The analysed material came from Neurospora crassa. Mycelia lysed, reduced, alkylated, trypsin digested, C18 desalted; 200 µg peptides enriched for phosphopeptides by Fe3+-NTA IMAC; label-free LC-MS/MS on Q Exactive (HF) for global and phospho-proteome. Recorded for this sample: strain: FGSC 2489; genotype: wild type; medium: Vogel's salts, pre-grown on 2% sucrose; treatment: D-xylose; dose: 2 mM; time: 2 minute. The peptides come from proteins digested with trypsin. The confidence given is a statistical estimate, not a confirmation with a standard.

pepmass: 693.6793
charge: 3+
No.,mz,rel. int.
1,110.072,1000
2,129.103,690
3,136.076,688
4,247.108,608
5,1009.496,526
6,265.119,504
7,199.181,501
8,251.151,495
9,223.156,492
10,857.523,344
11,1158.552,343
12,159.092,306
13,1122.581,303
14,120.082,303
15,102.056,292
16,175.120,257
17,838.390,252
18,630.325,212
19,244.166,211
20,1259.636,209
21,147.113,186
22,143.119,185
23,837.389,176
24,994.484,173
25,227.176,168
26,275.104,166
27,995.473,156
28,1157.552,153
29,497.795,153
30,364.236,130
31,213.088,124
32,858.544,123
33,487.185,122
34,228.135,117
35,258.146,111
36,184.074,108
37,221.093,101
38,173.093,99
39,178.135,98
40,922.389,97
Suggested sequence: EYETALIHLGELYRDEK, 90%
Chemical formula: C93H143N23O31 | Explained intensity: 44% | Cleavages seen: 4 of 16 | Protein: 26S proteasome non-ATPase regulatory subunit 11 (rpn-6, Q1K564) | Residues: 46-62 | Taxon: Neurospora crassa | Observed mass: 2078.016 Da
Fragment annotation: 147.113 = y1, 1009.496 = y8, 1122.581 = y9, 1259.636 = y10, 630.325 = y10(2+), 129.103 = y1-18, 258.146 = y2-18, 275.104 = b2-18, 102.056 = a1, 265.119 = a2, 364.236 = int(LIH), 110.072 = immonium H, 136.076 = immonium Y